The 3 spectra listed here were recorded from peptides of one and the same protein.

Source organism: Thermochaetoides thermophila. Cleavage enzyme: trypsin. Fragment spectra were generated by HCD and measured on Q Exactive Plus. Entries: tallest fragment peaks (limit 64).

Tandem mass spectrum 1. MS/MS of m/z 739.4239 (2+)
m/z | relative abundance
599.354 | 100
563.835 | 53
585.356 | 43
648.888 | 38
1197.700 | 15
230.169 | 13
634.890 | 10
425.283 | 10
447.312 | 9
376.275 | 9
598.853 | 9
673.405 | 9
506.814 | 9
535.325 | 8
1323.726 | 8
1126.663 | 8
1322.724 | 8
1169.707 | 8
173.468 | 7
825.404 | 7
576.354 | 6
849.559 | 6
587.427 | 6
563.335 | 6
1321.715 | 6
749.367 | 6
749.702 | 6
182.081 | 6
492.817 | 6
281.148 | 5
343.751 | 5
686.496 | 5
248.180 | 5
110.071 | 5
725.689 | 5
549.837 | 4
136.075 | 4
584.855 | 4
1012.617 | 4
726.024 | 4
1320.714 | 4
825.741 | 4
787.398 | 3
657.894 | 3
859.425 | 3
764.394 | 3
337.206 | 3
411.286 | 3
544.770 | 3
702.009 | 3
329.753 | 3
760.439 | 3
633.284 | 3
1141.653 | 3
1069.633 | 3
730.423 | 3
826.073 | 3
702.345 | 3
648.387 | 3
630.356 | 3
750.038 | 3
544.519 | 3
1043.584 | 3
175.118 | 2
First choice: (tmt)-K(tmt)VYYGGAVY, probability 99%
Peak annotations:
182.081 → y1
281.148 → y2
587.427 → b1
686.496 → b2
849.559 → b3
1012.617 → b4
506.814 → b4^2
1069.633 → b5
535.325 → b5^2
1126.663 → b6
563.835 → b6^2
1197.700 → b7
599.354 → b7^2
648.888 → b8^2
1169.707 → a7
730.423 → precursor-18^2
136.075 → Imm-Y
230.169 → intact tag

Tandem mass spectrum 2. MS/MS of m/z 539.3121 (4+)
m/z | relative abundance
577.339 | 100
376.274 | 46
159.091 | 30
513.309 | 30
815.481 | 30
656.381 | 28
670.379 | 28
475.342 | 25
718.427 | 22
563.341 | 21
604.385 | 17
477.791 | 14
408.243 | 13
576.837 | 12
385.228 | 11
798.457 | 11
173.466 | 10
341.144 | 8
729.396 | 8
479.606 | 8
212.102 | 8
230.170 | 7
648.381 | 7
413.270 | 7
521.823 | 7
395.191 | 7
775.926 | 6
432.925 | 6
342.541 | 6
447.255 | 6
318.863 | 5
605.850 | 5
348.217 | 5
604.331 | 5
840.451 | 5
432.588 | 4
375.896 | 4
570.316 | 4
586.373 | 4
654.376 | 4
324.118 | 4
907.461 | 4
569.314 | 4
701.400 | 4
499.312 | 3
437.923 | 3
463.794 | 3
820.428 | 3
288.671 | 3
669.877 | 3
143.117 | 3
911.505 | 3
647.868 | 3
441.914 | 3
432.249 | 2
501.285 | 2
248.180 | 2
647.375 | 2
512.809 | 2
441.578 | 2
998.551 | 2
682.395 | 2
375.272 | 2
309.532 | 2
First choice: (tmt)-TK(tmt)HEAQWPNEVK(tmt), probability 99%
Peak annotations:
376.274 → y1
475.342 → y2
604.385 → y3
718.427 → y4
815.481 → y5
408.243 → y5^2
501.285 → y6^2
413.270 → b3^2
477.791 → b4^2
318.863 → b4^3
513.309 → b5^2
342.541 → b5^3
577.339 → b6^2
385.228 → b6^3
670.379 → b7^2
447.255 → b7^3
479.606 → b8^3
775.926 → b9^2
840.451 → b10^2
586.373 → y3-18
701.400 → y4-17
798.457 → y5-17
212.102 → int. PN
341.144 → int. PNE
159.091 → Imm-W
230.170 → intact tag

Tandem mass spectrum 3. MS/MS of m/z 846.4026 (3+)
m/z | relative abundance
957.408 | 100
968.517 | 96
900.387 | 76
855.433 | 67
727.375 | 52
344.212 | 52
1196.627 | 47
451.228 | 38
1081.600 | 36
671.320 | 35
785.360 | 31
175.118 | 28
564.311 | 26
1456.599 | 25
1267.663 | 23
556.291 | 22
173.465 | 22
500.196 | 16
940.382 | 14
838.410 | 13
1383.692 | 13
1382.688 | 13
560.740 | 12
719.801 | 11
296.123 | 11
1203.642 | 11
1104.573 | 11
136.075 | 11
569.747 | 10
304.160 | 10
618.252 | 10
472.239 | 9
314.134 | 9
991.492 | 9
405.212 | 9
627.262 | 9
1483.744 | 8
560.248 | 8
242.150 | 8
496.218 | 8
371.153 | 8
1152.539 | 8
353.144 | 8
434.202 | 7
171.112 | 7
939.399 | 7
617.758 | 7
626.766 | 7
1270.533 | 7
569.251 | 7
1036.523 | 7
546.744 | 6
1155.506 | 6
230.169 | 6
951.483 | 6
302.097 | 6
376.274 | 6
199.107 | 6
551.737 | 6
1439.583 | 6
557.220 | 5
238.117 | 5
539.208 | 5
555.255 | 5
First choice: (tmt)-NPDDNDGPTDADILQYIFER, probability 99%
Peak annotations:
175.118 → y1
304.160 → y2
451.228 → y3
564.311 → y4
727.375 → y5
855.433 → y6
968.517 → y7
1081.600 → y8
1196.627 → y9
1267.663 → y10
1382.688 → y11
1483.744 → y12
344.212 → b1
556.291 → b3
671.320 → b4
785.360 → b5
900.387 → b6
957.408 → b7
1155.506 → b9
1270.533 → b10
1456.599 → b12
434.202 → y3-17
838.410 → y6-17
951.483 → y7-17
939.399 → b7-18
940.382 → b7-17
1439.583 → b12-17
171.112 → int. PT-28
199.107 → int. PT
242.150 → int. LQ
296.123 → int. PTD-18
302.097 → int. DAD
314.134 → int. PTD
371.153 → int. DGPT
405.212 → int. LQY
500.196 → int. PTDAD
136.075 → Imm-Y
230.169 → intact tag
1383.692 → y11 isotope

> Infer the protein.
Small ribosomal subunit protein uS5m (CTHT_0005690, G0RY75, Chaetomium thermophilum).

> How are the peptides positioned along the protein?
TKHEAQWPNEVK (212-223), NPDDNDGPTDADILQYIFER (244-263), KVYYGGAVY (482-490).

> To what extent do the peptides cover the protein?
41 of 490 residues, which is 8%.